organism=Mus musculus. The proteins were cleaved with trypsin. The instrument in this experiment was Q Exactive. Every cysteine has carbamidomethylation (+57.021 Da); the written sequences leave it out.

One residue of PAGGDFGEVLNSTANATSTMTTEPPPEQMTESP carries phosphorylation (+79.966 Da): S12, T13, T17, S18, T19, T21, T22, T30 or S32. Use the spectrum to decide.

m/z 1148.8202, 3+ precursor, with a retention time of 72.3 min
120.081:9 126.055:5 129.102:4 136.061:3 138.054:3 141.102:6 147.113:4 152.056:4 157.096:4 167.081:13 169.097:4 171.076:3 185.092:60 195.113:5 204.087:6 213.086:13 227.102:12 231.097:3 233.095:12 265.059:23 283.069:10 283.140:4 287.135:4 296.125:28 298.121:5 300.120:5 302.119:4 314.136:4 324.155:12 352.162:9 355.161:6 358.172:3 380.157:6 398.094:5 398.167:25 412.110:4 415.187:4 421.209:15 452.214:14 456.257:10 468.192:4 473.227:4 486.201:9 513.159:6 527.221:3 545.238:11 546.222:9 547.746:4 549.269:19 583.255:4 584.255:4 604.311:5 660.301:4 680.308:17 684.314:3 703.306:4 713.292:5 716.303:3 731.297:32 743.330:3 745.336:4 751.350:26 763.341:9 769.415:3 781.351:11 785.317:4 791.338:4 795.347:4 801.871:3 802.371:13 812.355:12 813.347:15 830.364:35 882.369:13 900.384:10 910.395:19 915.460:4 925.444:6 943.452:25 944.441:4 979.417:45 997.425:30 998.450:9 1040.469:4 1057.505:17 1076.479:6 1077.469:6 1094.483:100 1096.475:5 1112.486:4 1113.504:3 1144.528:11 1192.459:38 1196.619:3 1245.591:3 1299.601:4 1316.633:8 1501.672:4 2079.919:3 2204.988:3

The site turns out to be S32: PAGGDFGEVLNSTANATSTMTTEPPPEQMTES(+79.97)P. y2 at 283.069 and y3 at 412.110 can be explained by S32 but not by T30. Take y2 at 283.069, y4 at 513.159 and y10 at 1192.459: this evidence fits S32 and not T22. What is seen for y2 at 283.069, y4 at 513.159 and y10 at 1192.459 fits S32 and does not fit T21.

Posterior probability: 0.99
Marked peaks: y10-H3PO4 at 1094.483, y2-H3PO4 at 185.092, y10 at 1192.459, b9 at 830.364, b8 at 731.297, y9-H3PO4 at 997.425, b5 at 398.167, b10 at 943.452, y2-H2O at 265.059, int(PPPEQ) at 549.269, b11 at 1057.505, int(PPPEQM) at 680.308, int(EPPP) at 421.209, int(PPEQ) at 452.214, a9 at 802.371, int(TE-H2O) at 213.086, int(EP) at 227.102, int(TM) at 233.095, int(EPP) at 324.155, b9-H2O at 812.355, b6 at 545.238, b12 at 1144.528, y2 at 283.069, y8-H3PO4 at 900.384, y5-H3PO4 at 546.222, Imm-F at 120.081, int(PEQM) at 486.201, y4 at 513.159, b10-H2O at 925.444, b5-H2O at 380.157, int(PEQ) at 355.161, a2 at 141.102, int(PP) at 195.113, b8-H2O at 713.292, int(TES(+79.97)) at 398.094, y3-H3PO4 at 314.136, b2 at 169.097, a8 at 703.306, b4 at 283.140, int(PPEQM) at 583.255, y3 at 412.110, int(TAN) at 287.135, y4-H3PO4 at 415.187, a10 at 915.460, b11-NH3 at 1040.469, b6-H2O at 527.221, int(TE) at 231.097, int(TANA) at 358.172